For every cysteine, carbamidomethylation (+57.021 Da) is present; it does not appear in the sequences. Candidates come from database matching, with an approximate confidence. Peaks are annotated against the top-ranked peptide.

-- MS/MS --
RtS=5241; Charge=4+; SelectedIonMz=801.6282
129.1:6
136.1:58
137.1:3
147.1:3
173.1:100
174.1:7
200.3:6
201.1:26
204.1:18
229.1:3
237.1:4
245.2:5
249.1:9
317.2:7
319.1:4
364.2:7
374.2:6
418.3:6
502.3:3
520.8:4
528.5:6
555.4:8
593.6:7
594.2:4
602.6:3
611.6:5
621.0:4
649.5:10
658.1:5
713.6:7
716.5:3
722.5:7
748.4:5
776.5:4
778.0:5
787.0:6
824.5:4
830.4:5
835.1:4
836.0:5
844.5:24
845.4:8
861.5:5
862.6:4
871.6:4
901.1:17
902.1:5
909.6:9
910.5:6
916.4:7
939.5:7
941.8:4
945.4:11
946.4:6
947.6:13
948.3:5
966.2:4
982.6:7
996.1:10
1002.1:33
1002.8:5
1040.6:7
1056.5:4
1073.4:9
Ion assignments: 147.1 y1 +K, 204.1 y2 +G, 317.2 y3 +I, 418.3 y4 +T, 555.4 y5 +H, 830.4 y7 +CD, 945.4 y8 +D, 1073.4 y9 +Q, 787.0 y13++, 844.5 y14++ +D, 901.1 y15++ +I, 982.6 y16++ +Y, 947.6 y23+++, 1002.1 y24+++ +Y, 201.1 b2 +SL, 364.2 b3 +Y, 748.4 b6 +IDR, 861.5 b7 +I, 129.1 y1-H2O, 173.1 a2, 996.1 y24-H2O+++ or y24-NH3+++, 136.1 imm Y, 862.6 b7 isotope, 946.4 y8 isotope
Sequence: SLYIDRIYDTYIDEEQLQDCDHTIGK - 0.99
Mods: only the fixed ones
Molecular formula: C139H211N35O50S
Calculated mass: 3202.4765 Da
Intensity explained: 65%
Measured neutral mass: 3202.484 Da
Stretches of unproven order: S1-L2, I4-R6, Y8-T10, E14-L17, C20-D21

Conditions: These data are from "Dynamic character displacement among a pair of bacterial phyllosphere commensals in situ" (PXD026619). The study's record names Rhizobium sp. Leaf68 and Sphingomonas sp. Leaf257. The peptides result from digestion with trypsin. Fragmentation was carried out by HCD, with Orbitrap Fusion as the instrument. Low-resolution MS/MS; allow 0.5 m/z on fragment masses.